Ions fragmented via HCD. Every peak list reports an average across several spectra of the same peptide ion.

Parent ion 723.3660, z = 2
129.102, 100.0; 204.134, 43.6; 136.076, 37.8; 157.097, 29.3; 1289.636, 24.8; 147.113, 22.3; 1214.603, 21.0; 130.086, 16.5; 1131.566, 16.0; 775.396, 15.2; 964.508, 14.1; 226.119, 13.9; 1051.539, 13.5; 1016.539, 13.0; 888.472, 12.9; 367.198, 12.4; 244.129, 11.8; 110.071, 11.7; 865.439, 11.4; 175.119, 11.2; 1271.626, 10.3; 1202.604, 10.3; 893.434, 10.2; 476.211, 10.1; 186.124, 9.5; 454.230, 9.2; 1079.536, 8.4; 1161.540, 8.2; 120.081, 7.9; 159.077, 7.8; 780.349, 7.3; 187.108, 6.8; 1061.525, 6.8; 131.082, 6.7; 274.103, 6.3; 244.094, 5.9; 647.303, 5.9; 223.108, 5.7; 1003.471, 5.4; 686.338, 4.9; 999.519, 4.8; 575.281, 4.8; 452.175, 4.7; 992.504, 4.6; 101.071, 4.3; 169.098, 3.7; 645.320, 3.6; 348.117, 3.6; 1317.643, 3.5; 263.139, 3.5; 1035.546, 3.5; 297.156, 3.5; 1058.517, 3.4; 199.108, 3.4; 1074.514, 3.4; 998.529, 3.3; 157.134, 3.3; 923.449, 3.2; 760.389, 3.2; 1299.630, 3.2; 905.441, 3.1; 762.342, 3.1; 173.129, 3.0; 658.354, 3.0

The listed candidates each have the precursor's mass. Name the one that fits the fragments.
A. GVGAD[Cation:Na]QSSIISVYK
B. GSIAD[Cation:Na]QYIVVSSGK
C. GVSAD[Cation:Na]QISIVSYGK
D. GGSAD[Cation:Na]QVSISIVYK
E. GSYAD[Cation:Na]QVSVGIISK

C, peptide GVSAD[Cation:Na]QISIVSYGK. Count of matched b and y ions: 6 for A, 3 for B, 16 for C, 2 for D and 2 for E.

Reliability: 0.99
Peak assignments:
imm. Q: 101.071
a2: 129.102
y1-NH3: 130.086
SA-CO internal: 131.082
imm. Y: 136.076
y1: 147.113
b2: 157.097
SA internal: 159.077
y2-H2O: 186.124
y2-NH3: 187.108
y2: 204.134
b3-H2O: 226.119
b3: 244.129
b4-H2O: 297.156
y3: 367.198
b5: 452.175
y4: 454.230
y12^2+: 645.320
y13-NH3^2+: 686.338
b8-H2O: 762.342
b8: 780.349
a9: 865.439
b9: 893.434
a10: 964.508
b10: 992.504
a11: 1051.539
b11-H2O: 1061.525
b11: 1079.536
y10: 1131.566
y11: 1202.604
y12-H2O: 1271.626
y12: 1289.636
b13: 1299.630